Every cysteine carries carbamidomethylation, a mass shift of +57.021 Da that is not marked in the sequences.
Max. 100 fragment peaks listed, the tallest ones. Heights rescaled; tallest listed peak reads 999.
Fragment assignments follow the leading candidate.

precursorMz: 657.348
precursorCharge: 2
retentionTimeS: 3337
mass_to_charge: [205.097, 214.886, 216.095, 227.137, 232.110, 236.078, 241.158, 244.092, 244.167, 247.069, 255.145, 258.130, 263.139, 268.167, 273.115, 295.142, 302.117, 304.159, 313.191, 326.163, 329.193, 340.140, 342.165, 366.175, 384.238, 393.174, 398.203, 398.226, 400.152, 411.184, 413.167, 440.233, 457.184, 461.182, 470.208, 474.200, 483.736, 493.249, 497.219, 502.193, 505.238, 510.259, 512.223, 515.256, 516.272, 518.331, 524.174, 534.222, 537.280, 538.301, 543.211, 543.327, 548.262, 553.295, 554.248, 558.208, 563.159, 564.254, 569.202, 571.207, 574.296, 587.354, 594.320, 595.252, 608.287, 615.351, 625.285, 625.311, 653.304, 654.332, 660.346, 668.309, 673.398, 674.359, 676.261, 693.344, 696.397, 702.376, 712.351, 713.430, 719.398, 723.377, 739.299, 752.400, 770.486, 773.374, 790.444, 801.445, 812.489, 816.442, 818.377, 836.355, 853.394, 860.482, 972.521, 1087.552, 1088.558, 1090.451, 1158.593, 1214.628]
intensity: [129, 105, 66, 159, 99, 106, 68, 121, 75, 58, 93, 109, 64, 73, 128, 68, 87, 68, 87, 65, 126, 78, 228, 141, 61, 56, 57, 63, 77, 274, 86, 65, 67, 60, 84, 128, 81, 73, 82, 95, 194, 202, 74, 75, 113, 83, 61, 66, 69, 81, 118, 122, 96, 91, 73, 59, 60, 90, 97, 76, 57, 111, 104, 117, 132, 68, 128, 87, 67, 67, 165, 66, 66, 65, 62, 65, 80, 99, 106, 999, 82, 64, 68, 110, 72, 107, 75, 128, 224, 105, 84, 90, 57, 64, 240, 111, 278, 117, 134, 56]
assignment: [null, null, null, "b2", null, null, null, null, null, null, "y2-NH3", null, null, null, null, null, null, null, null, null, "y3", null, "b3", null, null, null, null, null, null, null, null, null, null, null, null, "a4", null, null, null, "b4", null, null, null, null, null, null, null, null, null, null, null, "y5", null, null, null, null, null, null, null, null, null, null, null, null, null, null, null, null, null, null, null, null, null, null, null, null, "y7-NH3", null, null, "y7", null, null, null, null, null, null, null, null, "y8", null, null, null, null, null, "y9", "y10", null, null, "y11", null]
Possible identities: {"(ac)-LADCVGLTLGPR": "fairly confident, 90%"}
Modifications: acetylation on the N-terminus
Molecular formula: C56H96N16O18S
Intensity explained: 26%
Backbone bonds with an ion: 7 of 11
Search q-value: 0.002
Neutral mass: 1312.681 Da
Residues whose order the peaks leave open: G6-L7, T8-L9, G10-R12

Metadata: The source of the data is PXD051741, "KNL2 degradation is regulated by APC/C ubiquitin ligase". Sample source (organism): Arabidopsis thaliana. Recorded for this sample: extract: IgG bead affinity purification, in-gel tryptic digest. The protease used was trypsin. Instrument = maXis.